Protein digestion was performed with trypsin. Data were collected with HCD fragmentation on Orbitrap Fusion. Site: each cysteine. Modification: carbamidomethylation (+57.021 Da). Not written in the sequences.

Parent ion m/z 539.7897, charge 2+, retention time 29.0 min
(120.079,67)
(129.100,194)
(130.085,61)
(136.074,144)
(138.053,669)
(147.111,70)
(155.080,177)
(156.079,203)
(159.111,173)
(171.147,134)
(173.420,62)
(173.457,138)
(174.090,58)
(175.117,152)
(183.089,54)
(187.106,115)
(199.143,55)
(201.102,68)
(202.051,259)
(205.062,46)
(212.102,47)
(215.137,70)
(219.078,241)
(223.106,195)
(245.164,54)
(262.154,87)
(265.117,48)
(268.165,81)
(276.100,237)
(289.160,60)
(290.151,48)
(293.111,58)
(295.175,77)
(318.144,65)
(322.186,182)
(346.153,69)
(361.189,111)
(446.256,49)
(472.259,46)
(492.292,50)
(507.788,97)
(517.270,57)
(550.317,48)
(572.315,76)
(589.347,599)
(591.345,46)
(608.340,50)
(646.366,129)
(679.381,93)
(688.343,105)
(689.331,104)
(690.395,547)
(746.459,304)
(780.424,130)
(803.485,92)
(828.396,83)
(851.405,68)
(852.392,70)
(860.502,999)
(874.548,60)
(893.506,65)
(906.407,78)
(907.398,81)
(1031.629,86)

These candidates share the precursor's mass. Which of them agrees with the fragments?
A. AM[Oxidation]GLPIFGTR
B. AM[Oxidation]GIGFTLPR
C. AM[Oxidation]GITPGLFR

Best fit: C

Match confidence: confident
Peak labels: 860.502 [y8], 589.347 [y5], 690.395 [y6], 219.078 [b2], 276.100 [b3], 322.186 [y2], 155.080 [b2-64], 175.117 [y1], 507.788 [parent-64^2], 803.485 [y7], 268.165 [internal-PGL], 295.175 [y5^2], 572.315 [y5-17], 120.079 [imm(F)], 492.292 [y4], 212.102 [b3-64]